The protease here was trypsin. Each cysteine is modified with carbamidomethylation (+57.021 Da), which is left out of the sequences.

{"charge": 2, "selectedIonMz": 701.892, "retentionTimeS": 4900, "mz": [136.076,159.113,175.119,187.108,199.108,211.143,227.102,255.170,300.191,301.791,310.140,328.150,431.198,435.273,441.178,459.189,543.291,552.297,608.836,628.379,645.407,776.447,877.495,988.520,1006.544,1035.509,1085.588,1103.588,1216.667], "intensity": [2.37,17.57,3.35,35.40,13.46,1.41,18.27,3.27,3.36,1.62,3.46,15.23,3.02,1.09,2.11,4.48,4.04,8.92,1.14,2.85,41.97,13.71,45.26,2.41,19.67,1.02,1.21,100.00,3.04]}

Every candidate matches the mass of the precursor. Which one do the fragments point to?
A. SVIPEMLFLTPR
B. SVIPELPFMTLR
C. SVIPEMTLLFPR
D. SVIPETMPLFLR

D
Totals of matched b and y ions: 9 for A, 9 for B, 10 for C and 12 for D.

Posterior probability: 0.99
Fragment assignments:
159.113 a2
175.119 y1
187.108 b2
199.108 int. PE-28
211.143 int. IP
227.102 int. PE
300.191 b3
310.140 int. PET-18
328.150 int. PET
435.273 y3
459.189 int. PETM
543.291 y9-18(2+)
552.297 y9(2+)
608.836 y10(2+)
628.379 y5-17
645.407 y5
776.447 y6
877.495 y7
988.520 y8-18
1006.544 y8
1085.588 y9-18
1103.588 y9
1216.667 y10